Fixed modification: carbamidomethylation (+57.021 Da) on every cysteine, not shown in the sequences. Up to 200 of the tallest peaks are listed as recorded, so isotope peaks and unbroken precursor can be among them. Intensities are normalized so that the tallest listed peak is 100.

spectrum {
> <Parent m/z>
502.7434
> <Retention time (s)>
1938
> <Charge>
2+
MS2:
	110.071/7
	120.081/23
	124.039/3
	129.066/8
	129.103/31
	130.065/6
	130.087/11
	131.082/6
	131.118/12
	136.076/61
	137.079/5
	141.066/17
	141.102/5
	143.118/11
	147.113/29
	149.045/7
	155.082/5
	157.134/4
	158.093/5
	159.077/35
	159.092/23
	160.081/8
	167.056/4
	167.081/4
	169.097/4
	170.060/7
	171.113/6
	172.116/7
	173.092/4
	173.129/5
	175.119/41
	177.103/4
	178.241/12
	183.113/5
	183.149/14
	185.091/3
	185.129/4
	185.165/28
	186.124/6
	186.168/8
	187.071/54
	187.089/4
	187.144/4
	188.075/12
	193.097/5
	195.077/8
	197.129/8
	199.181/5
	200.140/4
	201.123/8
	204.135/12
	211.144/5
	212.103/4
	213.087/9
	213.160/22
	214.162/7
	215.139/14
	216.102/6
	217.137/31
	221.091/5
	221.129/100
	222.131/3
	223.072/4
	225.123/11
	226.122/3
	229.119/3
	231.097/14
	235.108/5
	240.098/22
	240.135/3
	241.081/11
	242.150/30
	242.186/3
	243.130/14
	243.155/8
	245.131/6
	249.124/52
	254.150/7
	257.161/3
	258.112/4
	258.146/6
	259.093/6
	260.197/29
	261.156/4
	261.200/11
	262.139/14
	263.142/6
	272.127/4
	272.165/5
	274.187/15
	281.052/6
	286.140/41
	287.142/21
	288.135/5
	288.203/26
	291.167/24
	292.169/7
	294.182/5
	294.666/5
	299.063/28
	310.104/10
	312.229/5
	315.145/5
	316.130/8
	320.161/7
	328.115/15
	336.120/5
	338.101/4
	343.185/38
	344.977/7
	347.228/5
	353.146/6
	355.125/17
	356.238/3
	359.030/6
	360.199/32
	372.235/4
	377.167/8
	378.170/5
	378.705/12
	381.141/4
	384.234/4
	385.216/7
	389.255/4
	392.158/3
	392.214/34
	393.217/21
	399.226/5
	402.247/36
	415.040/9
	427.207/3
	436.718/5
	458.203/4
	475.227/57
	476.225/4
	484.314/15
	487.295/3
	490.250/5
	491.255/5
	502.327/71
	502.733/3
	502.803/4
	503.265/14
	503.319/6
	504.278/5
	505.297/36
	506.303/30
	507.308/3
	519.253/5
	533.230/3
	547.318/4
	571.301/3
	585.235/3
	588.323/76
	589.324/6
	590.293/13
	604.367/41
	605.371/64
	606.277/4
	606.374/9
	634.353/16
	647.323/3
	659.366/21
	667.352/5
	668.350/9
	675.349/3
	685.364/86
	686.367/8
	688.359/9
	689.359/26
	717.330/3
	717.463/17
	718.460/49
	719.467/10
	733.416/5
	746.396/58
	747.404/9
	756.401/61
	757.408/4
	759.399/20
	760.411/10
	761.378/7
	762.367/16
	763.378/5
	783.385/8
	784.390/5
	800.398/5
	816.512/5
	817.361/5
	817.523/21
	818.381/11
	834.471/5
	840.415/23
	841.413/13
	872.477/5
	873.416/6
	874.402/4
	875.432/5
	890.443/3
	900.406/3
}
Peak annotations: 175.119 is y1+, 274.187 is y2+, 402.247 is y3+, 588.323 is y4+, 294.666 is y4++, 659.366 is y5+, 746.396 is y6+, 875.432 is y7+, 259.093 is b2+, 158.093 is y1-NH3+, 257.161 is y2-NH3+, 384.234 is y3-H2O+, 385.216 is y3-NH3+, 571.301 is y4-NH3+, 241.081 is b2-H2O+, 328.115 is b3-H2O+, 585.235 is b5-H2O+, 231.097 is a2+, 159.092 is imm(W), 589.324 is y4+ isotope, 747.404 is y6+ isotope
Assignment: EESAWQVR (high, 99%)
Mass error: -0.1 ppm | Share of listed intensity explained: 14% | Backbone bonds with an ion: 7 of 7 | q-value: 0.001 | Stretches of unproven order: none

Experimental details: The biological source of the sample is Moorella thermoacetica ATCC 39073. Recorded for this sample: strain: ATCC 39073. The digesting enzyme was trypsin. Fragmentation: HCD; instrument: Orbitrap Fusion Lumos.